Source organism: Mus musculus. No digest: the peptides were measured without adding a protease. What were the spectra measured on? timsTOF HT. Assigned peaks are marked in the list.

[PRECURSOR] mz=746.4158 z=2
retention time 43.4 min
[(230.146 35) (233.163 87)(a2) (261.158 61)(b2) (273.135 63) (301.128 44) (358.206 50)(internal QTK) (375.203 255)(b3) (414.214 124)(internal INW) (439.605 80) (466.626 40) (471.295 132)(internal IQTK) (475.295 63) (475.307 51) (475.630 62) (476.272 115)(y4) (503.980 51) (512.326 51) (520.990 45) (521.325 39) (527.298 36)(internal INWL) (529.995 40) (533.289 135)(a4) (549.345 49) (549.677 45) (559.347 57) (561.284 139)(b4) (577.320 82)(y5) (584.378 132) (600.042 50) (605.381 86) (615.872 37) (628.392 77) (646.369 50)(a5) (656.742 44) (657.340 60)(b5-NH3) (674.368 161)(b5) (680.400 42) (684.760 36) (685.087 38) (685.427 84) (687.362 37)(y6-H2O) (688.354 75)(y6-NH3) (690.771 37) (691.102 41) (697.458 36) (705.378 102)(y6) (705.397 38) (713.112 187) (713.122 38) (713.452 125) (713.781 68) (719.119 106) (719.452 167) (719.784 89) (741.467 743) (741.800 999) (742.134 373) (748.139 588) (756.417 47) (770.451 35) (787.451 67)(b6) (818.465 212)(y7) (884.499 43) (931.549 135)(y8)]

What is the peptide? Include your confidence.
- FINWLIQTKITD	very strong

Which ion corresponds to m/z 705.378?
You are looking at y6 at m/z 705.378, which corresponds to the last 6 residues (QTKITD), charge 1+.

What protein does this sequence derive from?
Pro-glucagon (Gcg, P55095), residues 167 to 178.